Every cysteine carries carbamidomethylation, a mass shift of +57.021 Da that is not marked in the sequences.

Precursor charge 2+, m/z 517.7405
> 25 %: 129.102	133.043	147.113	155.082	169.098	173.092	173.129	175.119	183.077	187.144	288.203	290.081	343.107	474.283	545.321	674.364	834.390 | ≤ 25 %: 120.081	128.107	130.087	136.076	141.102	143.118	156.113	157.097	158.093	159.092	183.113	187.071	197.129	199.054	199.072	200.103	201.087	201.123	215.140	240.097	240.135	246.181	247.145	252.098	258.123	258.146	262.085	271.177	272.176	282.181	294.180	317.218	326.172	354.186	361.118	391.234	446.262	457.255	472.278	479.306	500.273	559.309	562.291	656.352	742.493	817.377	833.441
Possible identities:
* EACEAWLR, 99%
Chemical formula: C44H67N13O14S; Calculated mass: 1033.4651 Da; Matched intensity: 44%; Bond coverage: 6 of 7; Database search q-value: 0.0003
Peak identities: 133.04 [imm(C(cam))], 158.09 [y1-NH3+], 159.09 [imm(W)], 173.09 [a2+], 175.12 [y1+], 183.08 [b2-H2O+], 201.09 [b2+], 271.18 [y2-NH3+], 288.20 [y2+], 343.11 [b3-H2O+], 361.12 [b3+], 457.26 [y3-NH3+], 474.28 [y3+], 545.32 [y4+], 656.35 [y5-H2O+], 674.36 [y5+], 834.39 [y6+]

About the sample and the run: Digest: trypsin. Instrument: Q Exactive, HCD.